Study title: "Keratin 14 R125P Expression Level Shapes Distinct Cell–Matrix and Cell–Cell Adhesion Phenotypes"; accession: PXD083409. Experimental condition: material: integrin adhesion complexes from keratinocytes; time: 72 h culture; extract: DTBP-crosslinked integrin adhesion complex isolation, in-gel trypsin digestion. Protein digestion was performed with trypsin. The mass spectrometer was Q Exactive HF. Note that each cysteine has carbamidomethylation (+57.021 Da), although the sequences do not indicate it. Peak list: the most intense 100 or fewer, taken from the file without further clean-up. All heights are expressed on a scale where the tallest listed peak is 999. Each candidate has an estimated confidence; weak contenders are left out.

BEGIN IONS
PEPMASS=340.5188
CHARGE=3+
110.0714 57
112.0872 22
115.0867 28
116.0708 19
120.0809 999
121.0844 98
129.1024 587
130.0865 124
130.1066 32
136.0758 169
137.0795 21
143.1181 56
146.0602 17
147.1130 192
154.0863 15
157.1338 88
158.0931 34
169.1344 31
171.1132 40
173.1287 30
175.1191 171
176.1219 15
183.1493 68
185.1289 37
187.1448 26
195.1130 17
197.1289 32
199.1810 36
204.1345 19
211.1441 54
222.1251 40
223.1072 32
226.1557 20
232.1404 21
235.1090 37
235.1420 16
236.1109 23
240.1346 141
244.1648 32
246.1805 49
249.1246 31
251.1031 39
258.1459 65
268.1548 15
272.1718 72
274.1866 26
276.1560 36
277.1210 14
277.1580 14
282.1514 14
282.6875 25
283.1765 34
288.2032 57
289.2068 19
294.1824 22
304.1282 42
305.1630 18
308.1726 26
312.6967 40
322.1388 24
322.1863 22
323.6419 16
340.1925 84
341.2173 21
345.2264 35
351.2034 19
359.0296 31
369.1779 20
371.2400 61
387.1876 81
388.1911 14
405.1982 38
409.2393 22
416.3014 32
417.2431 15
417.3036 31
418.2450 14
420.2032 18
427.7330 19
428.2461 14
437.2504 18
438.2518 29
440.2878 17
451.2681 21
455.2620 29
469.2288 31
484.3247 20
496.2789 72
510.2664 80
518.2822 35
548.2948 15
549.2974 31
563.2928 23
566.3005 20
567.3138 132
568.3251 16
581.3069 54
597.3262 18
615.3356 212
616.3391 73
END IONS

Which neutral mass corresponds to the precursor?
The expression (m/z − 1.00728) × 3 evaluates to 1018.535 Da.

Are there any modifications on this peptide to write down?
No, none.

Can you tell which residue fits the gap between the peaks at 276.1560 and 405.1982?
They sit 129.0422 apart, and that matches glutamate (E) (residue mass 129.0426).

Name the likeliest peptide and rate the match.
* FEKPLEEK	99%

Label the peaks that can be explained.
147.11 y1
276.16 y2
405.20 y3
518.28 y4
615.34 y5
308.17 y5 2+
277.12 b2
129.10 y1-H2O
130.09 y1-NH3
258.15 y2-H2O
387.19 y3-H2O
597.33 y5-H2O
427.73 y7-H2O 2+
249.12 a2
469.23 int PLEE
120.08 imm(F)
121.08 imm(F) isotope
130.11 y1-H2O isotope
277.16 y2 isotope
388.19 y3-H2O isotope
616.34 y5 isotope

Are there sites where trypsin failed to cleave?
It has none.